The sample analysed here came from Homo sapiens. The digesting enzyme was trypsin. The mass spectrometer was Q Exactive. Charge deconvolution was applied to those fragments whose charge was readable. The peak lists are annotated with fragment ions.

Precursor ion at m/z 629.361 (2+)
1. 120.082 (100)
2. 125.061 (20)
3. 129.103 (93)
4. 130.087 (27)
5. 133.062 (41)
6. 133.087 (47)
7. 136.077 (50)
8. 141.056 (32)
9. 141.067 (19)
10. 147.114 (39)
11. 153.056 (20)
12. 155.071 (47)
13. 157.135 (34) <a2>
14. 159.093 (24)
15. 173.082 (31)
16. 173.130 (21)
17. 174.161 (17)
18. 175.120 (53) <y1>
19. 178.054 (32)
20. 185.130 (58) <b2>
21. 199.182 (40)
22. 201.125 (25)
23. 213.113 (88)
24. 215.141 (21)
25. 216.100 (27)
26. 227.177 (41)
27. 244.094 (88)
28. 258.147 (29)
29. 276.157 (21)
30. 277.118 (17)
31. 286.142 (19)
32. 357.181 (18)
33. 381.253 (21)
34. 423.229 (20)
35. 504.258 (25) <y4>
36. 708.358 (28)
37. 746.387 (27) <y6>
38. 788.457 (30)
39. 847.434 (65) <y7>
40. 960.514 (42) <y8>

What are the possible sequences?
LALLTELSQNR, probability 99%

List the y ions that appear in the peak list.
y1, y4, y6, y7 and y8.

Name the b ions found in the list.
b2.